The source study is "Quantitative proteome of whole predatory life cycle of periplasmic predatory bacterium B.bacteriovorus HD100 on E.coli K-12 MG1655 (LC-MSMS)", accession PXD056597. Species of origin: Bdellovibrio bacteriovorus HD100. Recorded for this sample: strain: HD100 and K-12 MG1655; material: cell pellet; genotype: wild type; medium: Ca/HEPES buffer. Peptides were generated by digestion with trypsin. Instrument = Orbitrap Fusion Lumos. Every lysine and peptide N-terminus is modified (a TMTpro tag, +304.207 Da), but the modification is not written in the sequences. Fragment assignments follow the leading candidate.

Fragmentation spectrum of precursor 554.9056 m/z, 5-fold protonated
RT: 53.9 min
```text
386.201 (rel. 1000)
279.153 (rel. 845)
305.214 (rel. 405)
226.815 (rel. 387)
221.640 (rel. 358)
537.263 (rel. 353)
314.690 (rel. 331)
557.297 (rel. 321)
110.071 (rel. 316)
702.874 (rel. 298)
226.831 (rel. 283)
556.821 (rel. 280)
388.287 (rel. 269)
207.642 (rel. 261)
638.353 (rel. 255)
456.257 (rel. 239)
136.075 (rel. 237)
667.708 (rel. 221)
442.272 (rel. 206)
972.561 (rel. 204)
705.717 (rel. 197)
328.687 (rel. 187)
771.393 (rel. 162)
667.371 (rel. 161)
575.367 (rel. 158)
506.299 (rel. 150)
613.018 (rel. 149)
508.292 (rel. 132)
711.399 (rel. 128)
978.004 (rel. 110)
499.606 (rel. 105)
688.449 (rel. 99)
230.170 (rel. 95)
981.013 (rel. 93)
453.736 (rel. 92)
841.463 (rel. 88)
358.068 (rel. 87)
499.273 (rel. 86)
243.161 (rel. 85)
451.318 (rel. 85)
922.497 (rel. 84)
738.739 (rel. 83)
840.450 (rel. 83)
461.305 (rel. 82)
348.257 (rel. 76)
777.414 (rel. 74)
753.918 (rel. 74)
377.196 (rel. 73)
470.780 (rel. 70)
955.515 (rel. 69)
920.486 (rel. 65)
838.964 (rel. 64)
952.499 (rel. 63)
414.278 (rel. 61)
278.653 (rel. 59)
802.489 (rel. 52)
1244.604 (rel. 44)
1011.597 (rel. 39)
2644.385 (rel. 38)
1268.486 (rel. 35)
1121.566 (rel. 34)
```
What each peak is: {"H immonium": 110.071, "Y immonium": 136.075, "b1++": 221.640, "b2++": 279.153, "whole tag": 305.214, "b3++": 328.687, "b4-H2O++": 377.196, "b4++": 386.201, "a1+": 414.278, "b1+": 442.272, "b6+++": 456.257, "y5++": 470.780, "b7+++": 499.273, "b7+++ isotope": 499.606, "y6++": 506.299, "y7++": 556.821, "b2+": 557.297, "y10+++": 613.018, "y8++": 638.353, "y11+++": 667.371, "y11+++ isotope": 667.708, "y9++": 702.874, "y12+++": 705.717, "int(DYK)": 711.399, "y13+++": 738.739, "b4+": 771.393, "y6+": 1011.597}
What it could be: {"HDVDYKEYTAGEFKR": 0.99}
Mods: only the fixed ones; Mass error: +0.3 ppm; Matched intensity: 61%; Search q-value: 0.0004; Organism: Bdellovibrio bacteriovorus; Neutral mass: 2769.492 Da